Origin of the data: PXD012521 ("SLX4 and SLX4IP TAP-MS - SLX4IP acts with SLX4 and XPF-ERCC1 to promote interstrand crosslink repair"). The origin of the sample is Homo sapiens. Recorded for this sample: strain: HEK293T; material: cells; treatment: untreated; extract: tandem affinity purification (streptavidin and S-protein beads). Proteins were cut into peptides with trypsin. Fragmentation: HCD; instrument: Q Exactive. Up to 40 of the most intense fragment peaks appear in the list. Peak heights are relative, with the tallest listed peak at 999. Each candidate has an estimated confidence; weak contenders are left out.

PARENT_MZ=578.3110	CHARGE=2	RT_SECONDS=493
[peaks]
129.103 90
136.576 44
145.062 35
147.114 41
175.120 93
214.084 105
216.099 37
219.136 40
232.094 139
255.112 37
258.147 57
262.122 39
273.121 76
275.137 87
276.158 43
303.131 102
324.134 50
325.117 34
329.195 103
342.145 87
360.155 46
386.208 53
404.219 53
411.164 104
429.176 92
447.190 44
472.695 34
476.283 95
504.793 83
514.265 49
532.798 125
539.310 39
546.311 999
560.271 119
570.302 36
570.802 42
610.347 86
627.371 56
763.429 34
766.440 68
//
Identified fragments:
175.120	y1
329.195	y3
627.371	y6
476.283	y10^2
504.793	y11^2
539.310	y5-17
610.347	y6-17
766.440	y8-17
763.429	b9-64
546.311	p-64^2
Proposed peptide: M(ox)GPAGVAARPGR
Posterior probability: 90%
Competing matches: -
PTMs: oxidation on M1 | Molecular formula: C47H82N18O14S | Calculated mass: 1154.5979 Da | Error: +8.3 ppm | Intensity explained: 46% | Organism: Homo sapiens | Observed mass: 1154.607 Da | Order not shown by the fragments: P3-V6, A7-R9, P10-G11